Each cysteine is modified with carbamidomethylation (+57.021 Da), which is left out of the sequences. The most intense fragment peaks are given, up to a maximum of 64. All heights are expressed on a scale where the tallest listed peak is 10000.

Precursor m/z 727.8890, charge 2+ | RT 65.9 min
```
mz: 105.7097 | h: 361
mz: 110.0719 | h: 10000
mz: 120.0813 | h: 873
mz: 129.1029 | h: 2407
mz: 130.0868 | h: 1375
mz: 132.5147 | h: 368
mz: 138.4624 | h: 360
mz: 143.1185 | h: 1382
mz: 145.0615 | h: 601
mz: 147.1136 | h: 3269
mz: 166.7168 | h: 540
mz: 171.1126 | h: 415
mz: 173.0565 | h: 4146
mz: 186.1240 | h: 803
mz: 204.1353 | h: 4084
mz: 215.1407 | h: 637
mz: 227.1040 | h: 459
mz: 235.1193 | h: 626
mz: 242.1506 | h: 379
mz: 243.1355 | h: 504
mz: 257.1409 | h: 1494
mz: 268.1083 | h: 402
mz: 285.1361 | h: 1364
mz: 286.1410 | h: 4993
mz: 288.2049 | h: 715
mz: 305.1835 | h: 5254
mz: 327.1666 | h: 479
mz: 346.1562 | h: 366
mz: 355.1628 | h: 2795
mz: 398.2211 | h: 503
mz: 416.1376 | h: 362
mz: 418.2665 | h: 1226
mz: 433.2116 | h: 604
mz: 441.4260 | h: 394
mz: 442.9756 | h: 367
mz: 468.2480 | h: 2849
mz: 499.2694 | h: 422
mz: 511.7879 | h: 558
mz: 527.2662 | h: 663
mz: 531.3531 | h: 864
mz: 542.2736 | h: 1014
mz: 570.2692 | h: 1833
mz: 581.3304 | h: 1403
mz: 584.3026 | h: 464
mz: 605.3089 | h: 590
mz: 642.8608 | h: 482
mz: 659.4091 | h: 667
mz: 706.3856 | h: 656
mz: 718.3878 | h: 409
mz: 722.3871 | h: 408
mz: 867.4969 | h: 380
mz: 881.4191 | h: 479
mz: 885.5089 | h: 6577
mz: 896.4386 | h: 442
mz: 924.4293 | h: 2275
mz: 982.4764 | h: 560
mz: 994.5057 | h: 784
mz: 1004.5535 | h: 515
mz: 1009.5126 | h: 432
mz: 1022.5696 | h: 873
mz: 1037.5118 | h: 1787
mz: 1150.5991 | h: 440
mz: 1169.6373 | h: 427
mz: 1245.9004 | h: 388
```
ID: [Carbamyl]-Q[Deamidated]LFHPEQLITGK
Confidence: 80%
Next best: [Carbamyl]-Q[Deamidated]IFHPEQLITGK 15%
Mass alone cannot separate the I and L versions.
Precursor neutral mass: 1453.763 Da
Ion assignments, taking the likeliest candidate:
```
mz: 105.7097 | h: 361 | id: ?
mz: 110.0719 | h: 10000 | id: H immonium
mz: 120.0813 | h: 873 | id: F immonium
mz: 129.1029 | h: 2407 | id: y1-H2O
mz: 130.0868 | h: 1375 | id: y1-NH3
mz: 132.5147 | h: 368 | id: ?
mz: 138.4624 | h: 360 | id: ?
mz: 143.1185 | h: 1382 | id: ?
mz: 145.0615 | h: 601 | id: a1
mz: 147.1136 | h: 3269 | id: y1
mz: 166.7168 | h: 540 | id: ?
mz: 171.1126 | h: 415 | id: ?
mz: 173.0565 | h: 4146 | id: b1
mz: 186.1240 | h: 803 | id: y2-H2O
mz: 204.1353 | h: 4084 | id: y2
mz: 215.1407 | h: 637 | id: internal IT
mz: 227.1040 | h: 459 | id: internal PE
mz: 235.1193 | h: 626 | id: internal HP
mz: 242.1506 | h: 379 | id: internal QL
mz: 243.1355 | h: 504 | id: ?
mz: 257.1409 | h: 1494 | id: internal FH-CO
mz: 268.1083 | h: 402 | id: ?
mz: 285.1361 | h: 1364 | id: internal FH
mz: 286.1410 | h: 4993 | id: b2
mz: 288.2049 | h: 715 | id: ?
mz: 305.1835 | h: 5254 | id: y3
mz: 327.1666 | h: 479 | id: ?
mz: 346.1562 | h: 366 | id: ?
mz: 355.1628 | h: 2795 | id: internal PEQ
mz: 398.2211 | h: 503 | id: internal LFH
mz: 416.1376 | h: 362 | id: ?
mz: 418.2665 | h: 1226 | id: y4
mz: 433.2116 | h: 604 | id: b3
mz: 441.4260 | h: 394 | id: ?
mz: 442.9756 | h: 367 | id: ?
mz: 468.2480 | h: 2849 | id: internal PEQL
mz: 499.2694 | h: 422 | id: ?
mz: 511.7879 | h: 558 | id: y9++
mz: 527.2662 | h: 663 | id: ?
mz: 531.3531 | h: 864 | id: y5
mz: 542.2736 | h: 1014 | id: a4
mz: 570.2692 | h: 1833 | id: b4
mz: 581.3304 | h: 1403 | id: internal PEQLI
mz: 584.3026 | h: 464 | id: ?
mz: 605.3089 | h: 590 | id: ?
mz: 642.8608 | h: 482 | id: ?
mz: 659.4091 | h: 667 | id: y6
mz: 706.3856 | h: 656 | id: ?
mz: 718.3878 | h: 409 | id: ?
mz: 722.3871 | h: 408 | id: ?
mz: 867.4969 | h: 380 | id: y8-H2O
mz: 881.4191 | h: 479 | id: ?
mz: 885.5089 | h: 6577 | id: y8
mz: 896.4386 | h: 442 | id: ?
mz: 924.4293 | h: 2275 | id: b7
mz: 982.4764 | h: 560 | id: ?
mz: 994.5057 | h: 784 | id: ?
mz: 1004.5535 | h: 515 | id: y9-H2O
mz: 1009.5126 | h: 432 | id: a8
mz: 1022.5696 | h: 873 | id: y9
mz: 1037.5118 | h: 1787 | id: b8
mz: 1150.5991 | h: 440 | id: b9
mz: 1169.6373 | h: 427 | id: y10
mz: 1245.9004 | h: 388 | id: ?
```

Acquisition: Derived from Homo sapiens. Experimental condition: clinical group: histologically normal; time: adult; material: heart; extract: basic reversed-phase peptide fractionation; method: basic reversed-phase fractionation, LTQ Orbitrap Velos; fraction: 23. Digestion: trypsin. Fragmentation method: HCD.